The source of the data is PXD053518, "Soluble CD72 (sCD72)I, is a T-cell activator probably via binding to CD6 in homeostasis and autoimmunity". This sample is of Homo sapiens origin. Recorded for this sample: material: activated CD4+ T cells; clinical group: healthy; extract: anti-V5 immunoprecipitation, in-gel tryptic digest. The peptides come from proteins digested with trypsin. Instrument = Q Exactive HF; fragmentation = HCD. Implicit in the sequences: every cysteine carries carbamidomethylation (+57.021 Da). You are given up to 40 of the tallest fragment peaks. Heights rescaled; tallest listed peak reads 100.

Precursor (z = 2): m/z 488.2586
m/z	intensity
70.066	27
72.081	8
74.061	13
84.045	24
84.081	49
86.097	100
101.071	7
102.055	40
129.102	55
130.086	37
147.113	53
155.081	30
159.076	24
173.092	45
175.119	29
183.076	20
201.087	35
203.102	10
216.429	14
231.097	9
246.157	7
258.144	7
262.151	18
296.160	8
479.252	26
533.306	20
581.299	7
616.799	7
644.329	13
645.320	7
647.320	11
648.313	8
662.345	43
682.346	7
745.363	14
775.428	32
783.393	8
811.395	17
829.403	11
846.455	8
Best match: EALERTEK 99%
Chemical formula: C40H70N12O16
Precursor error: -0.6 ppm
Backbone bonds with an ion: 4 of 7
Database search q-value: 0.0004
Taxon: Homo sapiens
Measured neutral mass: 974.503 Da
Peak assignments: y1+ = 147.113, y4+ = 533.306, y5+ = 662.345, y6+ = 775.428, b2+ = 201.087, b7+ = 829.403, y1-H2O+ = 129.102, y1-NH3+ = 130.086, y2-H2O+ = 258.144, y5-H2O+ = 644.329, y5-NH3+ = 645.320, b2-H2O+ = 183.076, b3-H2O+ = 296.160, b5-H2O+ = 581.299, b6-H2O+ = 682.346, b7-H2O+ = 811.395, a1+ = 102.055, a2+ = 173.092, prec-H2O++ = 479.252, internal TE-CO = 203.102, internal TE = 231.097, T immonium = 74.061, E-H2O immonium = 84.045, K-NH3 immonium = 84.081, L/I immonium = 86.097